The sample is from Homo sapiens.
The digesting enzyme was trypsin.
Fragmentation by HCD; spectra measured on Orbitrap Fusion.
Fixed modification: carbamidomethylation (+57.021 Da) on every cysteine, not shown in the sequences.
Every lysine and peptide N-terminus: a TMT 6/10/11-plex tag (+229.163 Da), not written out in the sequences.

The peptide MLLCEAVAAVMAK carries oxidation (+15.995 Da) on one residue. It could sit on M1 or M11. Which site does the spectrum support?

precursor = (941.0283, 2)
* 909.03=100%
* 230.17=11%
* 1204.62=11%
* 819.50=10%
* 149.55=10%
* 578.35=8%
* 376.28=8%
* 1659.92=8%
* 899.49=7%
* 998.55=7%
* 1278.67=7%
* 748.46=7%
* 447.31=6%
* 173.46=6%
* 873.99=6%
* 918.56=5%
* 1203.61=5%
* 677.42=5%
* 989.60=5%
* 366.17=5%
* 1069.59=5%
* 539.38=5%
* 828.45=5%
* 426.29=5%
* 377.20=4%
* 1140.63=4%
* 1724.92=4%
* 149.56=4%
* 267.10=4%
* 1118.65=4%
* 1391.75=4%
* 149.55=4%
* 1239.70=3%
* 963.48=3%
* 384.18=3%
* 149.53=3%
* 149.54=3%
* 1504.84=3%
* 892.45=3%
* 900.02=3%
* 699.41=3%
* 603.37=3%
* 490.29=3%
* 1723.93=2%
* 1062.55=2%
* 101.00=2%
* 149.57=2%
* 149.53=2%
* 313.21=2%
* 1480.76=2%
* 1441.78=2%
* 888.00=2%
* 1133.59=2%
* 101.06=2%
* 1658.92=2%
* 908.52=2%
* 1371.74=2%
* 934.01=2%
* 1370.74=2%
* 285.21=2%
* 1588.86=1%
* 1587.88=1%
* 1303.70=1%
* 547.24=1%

The modification must be on M1, not on M11, to fit y3 at 578.35, y6 at 819.50 and b9 at 1204.62. The modified site is M1, giving M[Oxidation]LLCEAVAAVMAK.

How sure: 0.99
Fragment annotation: whole tag = 230.17; y1 = 376.28; b1 = 377.20; b2-CH4SO = 426.29; y2 = 447.31; b2 = 490.29; b3-CH4SO = 539.38; y3 = 578.35; b3 = 603.37; y4 = 677.42; b4-CH4SO = 699.41; y5 = 748.46; y6 = 819.50; b5-CH4SO = 828.45; b5 = 892.45; b6-CH4SO = 899.49; precursor-CH4SO^2 = 909.03; y7 = 918.56; b6 = 963.48; y8 = 989.60; b7-CH4SO = 998.55; b7 = 1062.55; b8-CH4SO = 1069.59; y9 = 1118.65; b8 = 1133.59; b9-CH4SO = 1140.63; b9 = 1204.62; b10-CH4SO = 1239.70; y10 = 1278.67; b10 = 1303.70; b11-CH4SO = 1370.74; b11-CH4SO M+1 = 1371.74; y11 = 1391.75; b12-CH4SO = 1441.78; y12 = 1504.84